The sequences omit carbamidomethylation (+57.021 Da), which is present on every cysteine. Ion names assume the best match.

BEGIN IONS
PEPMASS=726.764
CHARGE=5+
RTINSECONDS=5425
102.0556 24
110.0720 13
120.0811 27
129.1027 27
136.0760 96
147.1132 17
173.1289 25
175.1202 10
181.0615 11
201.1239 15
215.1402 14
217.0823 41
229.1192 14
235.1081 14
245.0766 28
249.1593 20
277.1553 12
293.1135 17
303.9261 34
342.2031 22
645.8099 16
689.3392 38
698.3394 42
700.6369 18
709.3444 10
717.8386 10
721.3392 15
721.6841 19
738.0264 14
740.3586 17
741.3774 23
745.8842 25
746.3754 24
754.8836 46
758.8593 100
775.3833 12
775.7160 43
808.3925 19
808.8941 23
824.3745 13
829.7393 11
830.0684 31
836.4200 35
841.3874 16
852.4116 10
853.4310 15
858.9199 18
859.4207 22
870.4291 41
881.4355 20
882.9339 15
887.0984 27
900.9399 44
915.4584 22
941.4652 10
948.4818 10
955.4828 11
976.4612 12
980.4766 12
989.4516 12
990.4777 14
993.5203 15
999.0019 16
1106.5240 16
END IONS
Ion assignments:
147.1132 y(1)+
993.5203 y(9)+
645.8099 y(11)++
758.8593 y(13)++
808.3925 y(14)++
858.9199 y(15)++
915.4584 y(16)++
698.3394 b(12)++
754.8836 b(13)++
836.4200 b(14)++
900.9399 b(15)++
129.1027 y(1)-H2O+
689.3392 b(12)-H2O++
745.8842 b(13)-H2O++
746.3754 b(13)-NH3++
948.4818 b(16)-H2O++
999.0019 b(17)-H2O++
173.1289 internal-SL-CO
201.1239 internal-SL
215.1402 internal-LT
217.0823 internal-TD
235.1081 internal-FS
249.1593 internal-LY-CO
277.1553 internal-LY
293.1135 internal-YE
102.0556 immonium E
110.0720 immonium H
120.0811 immonium F
136.0760 immonium Y
808.8941 y(14)++ isotope
859.4207 y(15)++ isotope
Best candidate: NINDHRPVFSQSLYELTVPEHCPTGYLVTDK
Posterior probability: 0.90
Alternative assignments: none close
Modified residues: only the fixed ones
Calculated monoisotopic mass: 3628.7620 Da
Bonds covered: 10 of 30
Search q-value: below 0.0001
From protein: Cadherin-related family member 2 (Cdhr2, E9Q7P9)
Position in protein: 472-502
Protein's organism: Mus musculus
Residues whose order the peaks leave open: N1-S12, P19-E20, H21-C22, P23-D30

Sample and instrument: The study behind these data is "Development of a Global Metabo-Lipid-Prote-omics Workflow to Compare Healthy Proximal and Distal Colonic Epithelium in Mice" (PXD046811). The specimen is from Mus musculus. Recorded for this sample: genotype: wild type; health: healthy. The digest was prepared with trypsin. Instrument: Q Exactive HF-X; fragmentation: HCD.